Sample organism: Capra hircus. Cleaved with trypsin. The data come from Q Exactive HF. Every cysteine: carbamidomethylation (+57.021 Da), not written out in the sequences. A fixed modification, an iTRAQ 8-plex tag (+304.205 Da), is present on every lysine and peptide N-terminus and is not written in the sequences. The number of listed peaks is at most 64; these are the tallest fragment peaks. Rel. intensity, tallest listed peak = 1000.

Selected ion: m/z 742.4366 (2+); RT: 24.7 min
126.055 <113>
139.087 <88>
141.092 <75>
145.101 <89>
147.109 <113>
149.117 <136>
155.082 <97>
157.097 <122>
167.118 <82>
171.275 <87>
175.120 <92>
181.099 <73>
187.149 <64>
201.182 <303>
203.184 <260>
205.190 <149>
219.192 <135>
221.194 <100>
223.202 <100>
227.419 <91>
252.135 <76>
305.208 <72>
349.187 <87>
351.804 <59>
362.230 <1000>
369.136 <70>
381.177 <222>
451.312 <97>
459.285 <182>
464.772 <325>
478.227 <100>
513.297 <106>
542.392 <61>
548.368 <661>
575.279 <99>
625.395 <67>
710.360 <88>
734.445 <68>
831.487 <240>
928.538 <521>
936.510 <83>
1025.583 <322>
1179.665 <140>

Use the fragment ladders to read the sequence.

The precursor ion at m/z 742.4366 carries charge 2+, so its neutral mass is 1482.859 Da.

y ions, from the C-terminus, starting at water plus a proton (19.018):
y1 451.312: +432.294 = K(+304.21)
y2 548.368: +97.056 = P
y? 734.445: +186.077 = tentatively W, or A + D, or E + G, order unknown
y? 831.487: +97.042 = P
y? 928.538: +97.051 = P
y? 1025.583: +97.045 = P
From: last y ion; to: whole peptide (MH+); difference: 458.28 = tentatively G + P, after taking off the terminal +304.21, order unknown

Starting from a proton (1.007), the b series reads from the N-terminus:
b1 362.230: +361.223 = G with the terminal +304.21
b2 459.285: +97.055 = P
b? 936.510: +477.225 = a gap (residues unknown)
Remainder from the last b ion to MH+ minus water: 529.35 = tentatively K(+304.21) + P, order unknown

Putting the steps together: GPPPP<186.077>PK. This is not a full sequence.

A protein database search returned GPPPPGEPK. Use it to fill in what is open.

186.077 = GE (calculated 186.064)
Total: 1482.866 Da calculated, 1482.859 Da from the precursor.

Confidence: almost certain
Assignments:
mz,ion
451.31,y1+
548.37,y2+
734.45,y4+
831.49,y5+
928.54,y6+
464.77,y6++
1025.58,y7+
513.30,y7++
362.23,b1+
459.29,b2+
936.51,b7+
155.08,int PG
252.14,int PPG
349.19,int PPPG
381.18,int PPGE
478.23,int PPPGE
575.28,int PPPPGE